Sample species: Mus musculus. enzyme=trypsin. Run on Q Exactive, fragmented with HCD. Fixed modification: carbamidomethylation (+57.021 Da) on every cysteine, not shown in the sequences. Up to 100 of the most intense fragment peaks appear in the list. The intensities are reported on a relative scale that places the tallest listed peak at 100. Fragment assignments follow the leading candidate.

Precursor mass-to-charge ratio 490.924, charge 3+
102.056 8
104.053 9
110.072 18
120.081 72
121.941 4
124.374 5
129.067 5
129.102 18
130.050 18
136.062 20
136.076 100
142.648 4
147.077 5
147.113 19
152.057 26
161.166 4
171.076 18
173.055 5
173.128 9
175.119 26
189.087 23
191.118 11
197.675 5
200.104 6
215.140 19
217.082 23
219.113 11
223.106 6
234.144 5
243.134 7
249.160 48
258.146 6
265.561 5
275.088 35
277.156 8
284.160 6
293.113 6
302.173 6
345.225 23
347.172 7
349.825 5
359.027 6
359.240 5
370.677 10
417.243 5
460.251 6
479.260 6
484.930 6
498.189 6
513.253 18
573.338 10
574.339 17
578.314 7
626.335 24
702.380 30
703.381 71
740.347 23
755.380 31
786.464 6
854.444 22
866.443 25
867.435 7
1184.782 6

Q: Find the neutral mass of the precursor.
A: 1469.750 Da; that is (m/z − 1.00728) times 3.

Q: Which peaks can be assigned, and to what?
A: [(102.056, "Imm-E"), (110.072, "Imm-H"), (175.119, "y1"), (189.087, "a2"), (217.082, "b2"), (513.253, "y4"), (578.314, "y10 2+"), (626.335, "y5"), (755.380, "y6"), (854.444, "y7")]

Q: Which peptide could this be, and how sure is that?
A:
#1 TDVSTLVELSNHR: secure, 99%